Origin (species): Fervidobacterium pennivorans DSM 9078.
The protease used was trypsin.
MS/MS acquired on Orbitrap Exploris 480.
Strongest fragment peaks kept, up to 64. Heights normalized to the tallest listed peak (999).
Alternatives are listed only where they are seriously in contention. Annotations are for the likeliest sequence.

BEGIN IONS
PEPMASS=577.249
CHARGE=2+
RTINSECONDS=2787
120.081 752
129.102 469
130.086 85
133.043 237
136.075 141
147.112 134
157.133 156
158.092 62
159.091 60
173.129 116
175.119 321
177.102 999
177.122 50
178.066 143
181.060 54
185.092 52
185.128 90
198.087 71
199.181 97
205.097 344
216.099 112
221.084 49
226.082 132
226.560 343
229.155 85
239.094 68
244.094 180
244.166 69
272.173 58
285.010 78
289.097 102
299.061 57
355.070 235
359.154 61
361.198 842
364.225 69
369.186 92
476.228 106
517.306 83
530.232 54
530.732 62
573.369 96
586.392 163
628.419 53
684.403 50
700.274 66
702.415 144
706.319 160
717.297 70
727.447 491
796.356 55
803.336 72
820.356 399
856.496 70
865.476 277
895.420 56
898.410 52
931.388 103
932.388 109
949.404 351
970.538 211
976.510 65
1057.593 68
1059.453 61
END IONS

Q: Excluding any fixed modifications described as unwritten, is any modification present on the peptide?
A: Negative.

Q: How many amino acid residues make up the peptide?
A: Its length is 9 residues.

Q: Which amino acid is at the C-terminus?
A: It is arginine (R).

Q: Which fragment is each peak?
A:
  177.102 a2
  361.198 y2
  120.081 Imm-F
  820.356 y6
  949.404 y7
  205.097 b2
  175.119 y1
  244.094 internal-EN
  706.319 y5
  226.082 internal-EN-18
  216.099 internal-EN-28
  932.388 y7-17
  476.228 y3
  931.388 y7-18
  803.336 y6-17
  158.092 y1-17
  159.091 Imm-W

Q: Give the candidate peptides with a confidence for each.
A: GFENETDWR
Certainty: 0.99

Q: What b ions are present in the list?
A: b2.

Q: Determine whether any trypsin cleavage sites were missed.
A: No, none.